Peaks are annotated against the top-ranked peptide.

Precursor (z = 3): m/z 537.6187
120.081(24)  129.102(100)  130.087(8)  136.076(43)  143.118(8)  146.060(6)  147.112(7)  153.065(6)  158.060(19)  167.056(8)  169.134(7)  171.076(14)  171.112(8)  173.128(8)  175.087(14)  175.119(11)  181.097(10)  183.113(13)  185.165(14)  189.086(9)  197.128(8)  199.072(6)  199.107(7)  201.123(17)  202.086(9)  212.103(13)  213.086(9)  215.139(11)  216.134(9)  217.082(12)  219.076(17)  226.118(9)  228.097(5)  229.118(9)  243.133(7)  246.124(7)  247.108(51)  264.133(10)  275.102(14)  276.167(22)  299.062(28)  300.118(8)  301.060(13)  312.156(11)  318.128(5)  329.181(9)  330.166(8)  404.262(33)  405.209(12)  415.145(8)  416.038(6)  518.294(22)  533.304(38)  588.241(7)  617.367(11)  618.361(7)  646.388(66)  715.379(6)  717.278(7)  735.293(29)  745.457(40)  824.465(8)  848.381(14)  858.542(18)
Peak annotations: 147.112 is y1 +K | 404.262 is y3 +TR | 533.304 is y4 +E | 646.388 is y5 +I | 745.457 is y6 +V | 858.542 is y7 +L | 129.102 is y1-H2O | 130.087 is y1-NH3 | 275.102 is b2-NH3 | 735.293 is b7-H2O | 848.381 is b8-H2O | 264.133 is a2 | 300.118 is int TSE-H2O | 312.156 is int SEL-H2O | 318.128 is int TSE | 330.166 is int SEL | 136.076 is imm(Y)
Sequences that fit:
1. QYGSTSELVIETRK	very likely, 90%
Chemical formula: C69H115N19O25
Monoisotopic mass: 1609.8312 Da
Precursor mass error: +1.9 ppm
Bond coverage: 6 of 13
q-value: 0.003
Precursor neutral mass: 1609.834 Da

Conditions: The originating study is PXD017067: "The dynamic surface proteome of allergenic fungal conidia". Live conidia washed in ammonium bicarbonate, shaved with trypsin for 5 min, filtered and dried; secreted proteins purified by C4 SPE and digested. Nano-RSLC C18 reversed-phase, Q Exactive Plus/HF, positive mode, Top10 DDA with HCD. Experimental condition: organism: Alternaria alternata; material: resting conidia. Protease used: trypsin.